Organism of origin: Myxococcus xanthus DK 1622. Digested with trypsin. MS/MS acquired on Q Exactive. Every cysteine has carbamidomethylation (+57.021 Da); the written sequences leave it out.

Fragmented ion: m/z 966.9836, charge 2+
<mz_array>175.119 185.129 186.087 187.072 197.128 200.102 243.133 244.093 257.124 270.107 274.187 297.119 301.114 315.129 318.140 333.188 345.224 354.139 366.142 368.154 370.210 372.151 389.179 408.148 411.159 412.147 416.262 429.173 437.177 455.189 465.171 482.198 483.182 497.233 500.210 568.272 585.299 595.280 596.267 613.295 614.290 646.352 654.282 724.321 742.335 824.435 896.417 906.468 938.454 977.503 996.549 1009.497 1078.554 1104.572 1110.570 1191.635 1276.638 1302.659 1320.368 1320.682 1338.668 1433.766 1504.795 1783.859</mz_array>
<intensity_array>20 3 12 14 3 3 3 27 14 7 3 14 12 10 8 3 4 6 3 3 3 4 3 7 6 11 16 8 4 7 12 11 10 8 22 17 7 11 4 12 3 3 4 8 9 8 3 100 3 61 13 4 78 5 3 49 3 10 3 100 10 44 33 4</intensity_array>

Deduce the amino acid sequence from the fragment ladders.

The neutral mass of the precursor (m/z 966.9836, 2+) is 1931.953 Da.

For the y series, read from the C-terminus and start from water plus a proton (19.018):
y1 175.119: +156.101 = R
y2 274.187: +99.068 = V
y3 345.224: +71.037 = A
y4 416.262: +71.038 = A
y6 646.352: +230.090 = possibly E + T, or M + V
y8 906.468: +260.116 = possibly L/I + M(+15.99), or P + Y
y9 977.503: +71.035 = A
y10 1078.554: +101.051 = T
y11 1191.635: +113.081 = L/I
y12 1320.682: +129.047 = E
y13 1433.766: +113.084 = L/I
y14 1504.795: +71.029 = A
Remaining mass between the last y ion and MH+: 428.16 = an unassigned stretch

From the N-terminus, the b series, with one proton (1.007) as its origin:
b? 244.093: +243.086 = possibly D + Q, or E + N, or G + W
b? 301.114: +57.021 = G
b? 429.173: +128.059 = Q
b? 500.210: +71.037 = A
b? 613.295: +113.085 = L/I
b? 742.335: +129.040 = E

These steps get as far as [243.086 Da]GQALELTA[260.116 Da][230.090 Da]AAVR, leaving the gaps open. Any L could be I.

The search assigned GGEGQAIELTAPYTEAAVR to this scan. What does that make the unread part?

243.086: GGE, 243.086 by calculation
260.116: PY, 260.116 by calculation
230.090: TE, 230.090 by calculation
Calculated mass 1931.959 Da; observed 1931.953 Da.

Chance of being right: 0.99
Fragment annotation: y1 at 175.119, int(AI) at 185.129, int(GQ) at 186.087, int(GE) at 187.072, int(QA) at 200.102, int(IE) at 243.133, b3 at 244.093, int(GQA) at 257.124, y2 at 274.187, int(EGQ-H2O) at 297.119, b4 at 301.114, int(EGQ) at 315.129, y3 at 345.224, int(GQAI) at 370.210, int(GEGQ) at 372.151, b5-H2O at 411.159, b5-NH3 at 412.147, y4 at 416.262, b5 at 429.173, b6-H2O at 482.198, b6-NH3 at 483.182, b6 at 500.210, a7 at 585.299, b7-H2O at 595.280, b7-NH3 at 596.267, b7 at 613.295, y6 at 646.352, b8-H2O at 724.321, b8 at 742.335, y8 at 906.468, b10-H2O at 938.454, y9 at 977.503, b11-H2O at 1009.497, y10 at 1078.554, y11 at 1191.635, y12-H2O at 1302.659, y12 at 1320.682, y13 at 1433.766, y14 at 1504.795